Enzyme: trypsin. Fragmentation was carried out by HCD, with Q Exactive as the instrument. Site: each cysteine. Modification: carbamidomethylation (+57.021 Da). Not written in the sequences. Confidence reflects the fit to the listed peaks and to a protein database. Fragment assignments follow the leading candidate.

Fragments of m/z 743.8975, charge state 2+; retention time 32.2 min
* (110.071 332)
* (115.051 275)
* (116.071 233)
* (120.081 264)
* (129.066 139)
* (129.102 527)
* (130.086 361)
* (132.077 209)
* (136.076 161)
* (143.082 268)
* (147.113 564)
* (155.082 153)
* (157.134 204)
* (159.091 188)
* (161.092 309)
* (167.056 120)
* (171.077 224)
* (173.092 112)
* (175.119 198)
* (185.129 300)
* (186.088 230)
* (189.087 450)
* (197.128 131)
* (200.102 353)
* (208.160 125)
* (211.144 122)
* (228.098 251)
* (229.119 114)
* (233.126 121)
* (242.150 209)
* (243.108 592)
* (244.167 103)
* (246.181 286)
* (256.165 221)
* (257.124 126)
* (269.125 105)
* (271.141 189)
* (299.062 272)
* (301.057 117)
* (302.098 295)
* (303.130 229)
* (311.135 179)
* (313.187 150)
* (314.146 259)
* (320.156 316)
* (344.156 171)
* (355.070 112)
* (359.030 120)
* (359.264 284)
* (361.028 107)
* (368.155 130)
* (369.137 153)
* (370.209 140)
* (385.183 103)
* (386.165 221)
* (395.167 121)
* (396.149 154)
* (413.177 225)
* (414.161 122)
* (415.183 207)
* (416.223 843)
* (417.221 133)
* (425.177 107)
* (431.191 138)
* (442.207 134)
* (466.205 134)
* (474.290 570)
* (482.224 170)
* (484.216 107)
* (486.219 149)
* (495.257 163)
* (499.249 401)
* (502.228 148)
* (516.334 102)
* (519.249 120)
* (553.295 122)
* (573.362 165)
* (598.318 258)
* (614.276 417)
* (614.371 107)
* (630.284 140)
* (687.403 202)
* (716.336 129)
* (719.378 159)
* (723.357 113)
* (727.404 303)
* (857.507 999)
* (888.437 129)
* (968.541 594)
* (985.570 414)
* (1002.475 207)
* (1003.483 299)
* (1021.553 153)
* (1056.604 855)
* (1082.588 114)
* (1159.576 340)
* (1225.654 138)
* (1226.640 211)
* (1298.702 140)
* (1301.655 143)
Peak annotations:
| m/z | ion |
|---|---|
| 147.113 | y1 |
| 246.181 | y2 |
| 359.264 | y3 |
| 474.290 | y4 |
| 573.362 | y5 |
| 687.403 | y6 |
| 857.507 | y8 |
| 985.570 | y9 |
| 1056.604 | y10 |
| 1298.702 | y13 |
| 189.087 | b2 |
| 303.130 | b4 |
| 431.191 | b5 |
| 502.228 | b6 |
| 630.284 | b7 |
| 129.102 | y1-18 |
| 130.086 | y1-17 |
| 727.404 | y7-17 |
| 968.541 | y9-17 |
| 171.077 | b2-18 |
| 228.098 | b3-18 |
| 413.177 | b5-18 |
| 414.161 | b5-17 |
| 484.216 | b6-18 |
| 161.092 | a2 |
| 243.108 | internal GGQ |
| 257.124 | internal GQA |
| 271.141 | internal GNV |
| 313.187 | internal AQI |
| 314.146 | internal GGQA |
| 344.156 | internal TGGQ |
| 370.209 | internal AQIG |
| 385.183 | internal GQAQ |
| 386.165 | internal GNVD |
Peptide call: STGGQAQIGNVDLVK
Posterior probability: 0.99
Mods: none; Error: +1.2 ppm; Intensity explained: 45%; Bonds covered: 11 of 14; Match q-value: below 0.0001; Order not fixed by the main ion series: S1-T2, I8-G9